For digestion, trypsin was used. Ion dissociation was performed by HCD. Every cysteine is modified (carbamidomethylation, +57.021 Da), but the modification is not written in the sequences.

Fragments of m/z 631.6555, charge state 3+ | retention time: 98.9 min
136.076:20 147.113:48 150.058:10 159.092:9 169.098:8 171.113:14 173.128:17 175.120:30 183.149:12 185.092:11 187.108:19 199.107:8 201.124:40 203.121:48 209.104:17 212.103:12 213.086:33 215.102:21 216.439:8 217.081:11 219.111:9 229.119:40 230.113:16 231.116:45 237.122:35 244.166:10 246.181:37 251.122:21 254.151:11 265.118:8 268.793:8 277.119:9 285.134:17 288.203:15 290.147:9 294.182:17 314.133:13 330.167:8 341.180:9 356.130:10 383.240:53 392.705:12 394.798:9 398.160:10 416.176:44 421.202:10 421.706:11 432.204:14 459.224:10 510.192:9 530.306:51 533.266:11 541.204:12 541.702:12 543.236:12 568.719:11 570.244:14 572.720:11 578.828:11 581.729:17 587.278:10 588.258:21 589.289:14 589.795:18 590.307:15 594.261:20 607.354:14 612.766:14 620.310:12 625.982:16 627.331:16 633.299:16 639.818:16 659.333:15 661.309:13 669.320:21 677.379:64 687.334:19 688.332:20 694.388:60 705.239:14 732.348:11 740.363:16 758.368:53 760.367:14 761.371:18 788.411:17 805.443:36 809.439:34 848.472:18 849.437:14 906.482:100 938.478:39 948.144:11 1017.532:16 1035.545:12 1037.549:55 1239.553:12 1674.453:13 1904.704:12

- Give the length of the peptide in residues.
  The peptide has 16 residues.

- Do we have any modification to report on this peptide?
  Modifications to report: none.

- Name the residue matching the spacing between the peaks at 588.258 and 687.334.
  Taking the difference yields 99.076, in agreement with valine (V), residue mass 99.068.

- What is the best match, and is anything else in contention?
  1. MFHATVATQTQFFHVK (confidence 99%)

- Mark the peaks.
  y1 147.113, y2 246.181, a2 251.122, y3 383.240, b3-H2O 398.160, b3 416.176, b8-H2O^2+ 421.202, b8-H2O^2+ isotope 421.706, internal FFH 432.204, internal TQTQ 459.224, y4 530.306, b5-H2O 570.244, b5 588.258, p-NH3^3+ 625.982, a6 659.333, b6-H2O 669.320, y5 677.379, b6 687.334, b7-H2O 740.363, b7 758.368, y6-NH3 788.411, y6 805.443, y7 906.482, y8-NH3 1017.532